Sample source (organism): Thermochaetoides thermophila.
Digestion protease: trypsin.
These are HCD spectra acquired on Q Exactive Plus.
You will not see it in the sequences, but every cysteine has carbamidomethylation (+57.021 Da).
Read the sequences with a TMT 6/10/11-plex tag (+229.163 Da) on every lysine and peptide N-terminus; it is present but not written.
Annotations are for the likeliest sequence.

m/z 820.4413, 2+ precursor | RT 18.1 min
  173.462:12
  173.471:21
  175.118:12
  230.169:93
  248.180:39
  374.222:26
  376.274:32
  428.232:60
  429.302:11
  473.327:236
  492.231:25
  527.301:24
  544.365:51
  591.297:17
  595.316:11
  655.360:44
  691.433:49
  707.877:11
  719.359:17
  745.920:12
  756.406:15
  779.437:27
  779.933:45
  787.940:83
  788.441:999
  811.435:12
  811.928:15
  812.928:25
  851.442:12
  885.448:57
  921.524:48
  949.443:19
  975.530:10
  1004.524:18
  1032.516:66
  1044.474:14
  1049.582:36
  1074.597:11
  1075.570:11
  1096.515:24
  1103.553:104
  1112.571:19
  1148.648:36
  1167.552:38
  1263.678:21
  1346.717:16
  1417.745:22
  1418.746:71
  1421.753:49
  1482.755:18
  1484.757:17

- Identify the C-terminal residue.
  Lysine, written K.

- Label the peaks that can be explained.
  y1+ +K (376.27), y2+ +P (473.33), y3+ +A (544.37), y4+ +F (691.43), y6+ +TE (921.52), y7+ +Q (1049.58), y8+ +V (1148.65), y9+ +D (1263.68), b2+ +M[+15.9949]D (492.23), b3+ +V (591.30), b4+ +Q (719.36), b6+ +TE (949.44), b7+ +F (1096.52), b8+ +A (1167.55), b2-CH4SO+ (428.23), b3-CH4SO+ (527.30), b4-CH4SO+ (655.36), b5-CH4SO+ (756.41), b6-CH4SO+ (885.45), b7-CH4SO+ (1032.52), b8-CH4SO+ (1103.55), p-CH4SO++ (788.44), p-H2O++ (811.44), p-NH3++ (811.93), tag ion (230.17)

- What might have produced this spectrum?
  {"M[+15.9949]DVQTEFAPK": 0.99}

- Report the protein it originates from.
  Oxidoreductase-like protein (CTHT_0016700, G0S2C0, Chaetomium thermophilum), residues 107 to 116.

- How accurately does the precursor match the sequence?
  -0.8 ppm, based on a calculated m/z of 820.4419.

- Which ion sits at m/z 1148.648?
  m/z 1148.648 represents y8+, namely the last 8 residues (VQTEFAPK), charge 1+.